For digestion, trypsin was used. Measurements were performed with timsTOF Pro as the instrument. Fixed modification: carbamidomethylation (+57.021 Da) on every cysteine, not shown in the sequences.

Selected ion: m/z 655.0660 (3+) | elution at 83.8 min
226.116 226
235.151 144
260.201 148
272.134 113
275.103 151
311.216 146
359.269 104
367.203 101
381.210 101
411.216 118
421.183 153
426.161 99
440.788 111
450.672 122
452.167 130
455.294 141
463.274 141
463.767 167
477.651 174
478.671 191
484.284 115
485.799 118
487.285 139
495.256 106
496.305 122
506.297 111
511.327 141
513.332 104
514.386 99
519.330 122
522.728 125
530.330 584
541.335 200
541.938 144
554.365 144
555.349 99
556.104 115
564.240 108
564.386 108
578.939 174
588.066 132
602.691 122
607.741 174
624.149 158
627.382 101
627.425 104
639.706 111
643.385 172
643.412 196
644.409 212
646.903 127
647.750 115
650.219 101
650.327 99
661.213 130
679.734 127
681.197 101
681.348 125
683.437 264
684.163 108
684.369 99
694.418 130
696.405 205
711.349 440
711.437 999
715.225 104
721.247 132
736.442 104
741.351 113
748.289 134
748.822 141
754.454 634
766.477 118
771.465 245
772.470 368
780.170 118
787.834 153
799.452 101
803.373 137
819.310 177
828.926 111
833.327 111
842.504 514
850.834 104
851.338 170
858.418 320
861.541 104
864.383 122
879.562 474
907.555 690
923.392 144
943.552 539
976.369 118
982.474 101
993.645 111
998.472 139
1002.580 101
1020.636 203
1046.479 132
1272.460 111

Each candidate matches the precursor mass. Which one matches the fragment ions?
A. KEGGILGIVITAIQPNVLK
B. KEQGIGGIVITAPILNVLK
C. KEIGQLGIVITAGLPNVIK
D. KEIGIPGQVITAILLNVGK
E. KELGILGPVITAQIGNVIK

(E)
Ion types: b and y; matched: 4 for A, 2 for B, 3 for C, 3 for D and 11 for E.

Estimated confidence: 0.99
Fragment annotation: 260.201 (y2) | 359.269 (y3) | 411.216 (b4-NH3) | 455.294 (y4-H2O) | 463.274 (y9-H2O++) | 463.767 (y9-NH3++) | 530.330 (y5) | 541.335 (b5) | 643.412 (y6) | 683.437 (a7) | 694.418 (b7-NH3) | 711.437 (b7) | 754.454 (y7-NH3) | 771.465 (y7) | 842.504 (y8) | 879.562 (a9) | 907.555 (b9) | 943.552 (y9) | 1020.636 (b10)